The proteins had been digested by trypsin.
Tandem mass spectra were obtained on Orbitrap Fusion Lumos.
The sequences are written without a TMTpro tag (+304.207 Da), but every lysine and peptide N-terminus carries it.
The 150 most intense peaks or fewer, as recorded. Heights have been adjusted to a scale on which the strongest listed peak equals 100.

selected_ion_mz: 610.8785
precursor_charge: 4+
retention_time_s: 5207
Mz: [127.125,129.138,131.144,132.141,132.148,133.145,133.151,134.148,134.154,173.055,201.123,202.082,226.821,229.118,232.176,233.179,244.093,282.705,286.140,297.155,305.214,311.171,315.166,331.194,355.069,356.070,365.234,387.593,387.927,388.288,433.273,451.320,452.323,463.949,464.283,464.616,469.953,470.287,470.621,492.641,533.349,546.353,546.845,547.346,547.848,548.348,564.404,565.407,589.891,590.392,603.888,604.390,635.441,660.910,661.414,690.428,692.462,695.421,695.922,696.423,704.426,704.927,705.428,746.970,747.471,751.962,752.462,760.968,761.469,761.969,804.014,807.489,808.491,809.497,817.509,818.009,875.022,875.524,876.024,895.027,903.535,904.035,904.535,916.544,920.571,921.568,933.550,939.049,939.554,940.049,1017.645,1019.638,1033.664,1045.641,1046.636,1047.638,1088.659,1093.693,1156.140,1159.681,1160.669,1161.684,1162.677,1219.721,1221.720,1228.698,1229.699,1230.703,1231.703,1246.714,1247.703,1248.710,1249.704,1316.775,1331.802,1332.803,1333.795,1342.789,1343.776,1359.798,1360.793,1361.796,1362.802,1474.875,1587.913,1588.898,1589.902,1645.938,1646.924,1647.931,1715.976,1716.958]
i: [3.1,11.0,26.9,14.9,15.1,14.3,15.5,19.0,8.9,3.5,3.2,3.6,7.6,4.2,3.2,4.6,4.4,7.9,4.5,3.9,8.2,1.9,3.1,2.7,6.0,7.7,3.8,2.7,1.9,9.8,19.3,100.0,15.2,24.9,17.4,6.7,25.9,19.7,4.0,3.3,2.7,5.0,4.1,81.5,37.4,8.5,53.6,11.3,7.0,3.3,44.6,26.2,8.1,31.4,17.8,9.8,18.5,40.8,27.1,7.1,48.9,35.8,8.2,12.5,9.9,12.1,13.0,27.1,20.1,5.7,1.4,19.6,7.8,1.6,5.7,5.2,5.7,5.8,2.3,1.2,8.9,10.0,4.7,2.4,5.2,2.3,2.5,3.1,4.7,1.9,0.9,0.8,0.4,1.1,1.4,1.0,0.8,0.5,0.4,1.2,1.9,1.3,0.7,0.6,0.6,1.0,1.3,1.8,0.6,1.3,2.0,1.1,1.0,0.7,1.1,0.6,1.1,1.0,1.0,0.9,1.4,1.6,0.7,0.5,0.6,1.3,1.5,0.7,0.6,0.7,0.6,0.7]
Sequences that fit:
- QLDKLNSLLDGALK (99%)
PTMs: only the fixed ones
Molecular formula: C91[13C]21H193N21[15N]6O31
Theoretical neutral mass: 2439.4882 Da
Mass error: -1.4 ppm
Intensity explained: 81%
Cleavages seen: 12 of 13
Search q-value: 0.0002
Observed mass: 2439.485 Da
Residues whose order the peaks leave open: D3-K4
Annotated peaks: 127.13 -> reporter; 129.14 -> reporter; 131.14 -> reporter; 132.14 -> reporter; 132.15 -> reporter; 133.15 -> reporter; 133.15 -> reporter; 134.15 -> reporter; 134.15 -> reporter; 173.06 -> int(DG); 201.12 -> int(SL); 202.08 -> int(NS); 229.12 -> int(LD); 244.09 -> int(DGA); 282.71 -> y2++; 286.14 -> int(LDG); 297.16 -> int(LNS-H2O); 305.21 -> intact tag; 315.17 -> int(LNS); 433.27 -> b1; 451.32 -> y1; 452.32 -> y1 isotope; 546.35 -> b2; 547.35 -> b4++; 547.85 -> b4++ isotope; 548.35 -> b4++ 2nd isotope; 564.40 -> y2; 565.41 -> y2 isotope; 603.89 -> b5++; 604.39 -> b5++ isotope; 635.44 -> y3; 660.91 -> b6++; 661.41 -> b6++ isotope; 692.46 -> y4; 695.42 -> b7-H2O++; 695.92 -> b7-H2O++ isotope; 696.42 -> b7-H2O++ 2nd isotope; 704.43 -> b7++; 704.93 -> b7++ isotope; 705.43 -> b7++ 2nd isotope; 747.47 -> int(KLNS); 751.96 -> b8-H2O++; 752.46 -> b8-NH3++; 760.97 -> b8++; 761.47 -> b8++ isotope; 761.97 -> b8++ 2nd isotope; 807.49 -> y5; 808.49 -> y5 isotope; 809.50 -> y5 2nd isotope; 817.51 -> b9++; 818.01 -> b9++ isotope; 875.02 -> b10++; 875.52 -> b10++ isotope; 876.02 -> b10++ 2nd isotope; 895.03 -> b11-NH3++; 903.54 -> b11++; 904.04 -> b11++ isotope; 904.54 -> b11++ 2nd isotope; 920.57 -> y6; 921.57 -> y6 isotope; 939.05 -> b12++; 939.55 -> y12-NH3++; 940.05 -> y12-NH3++ isotope; 1033.66 -> y7; 1093.69 -> b4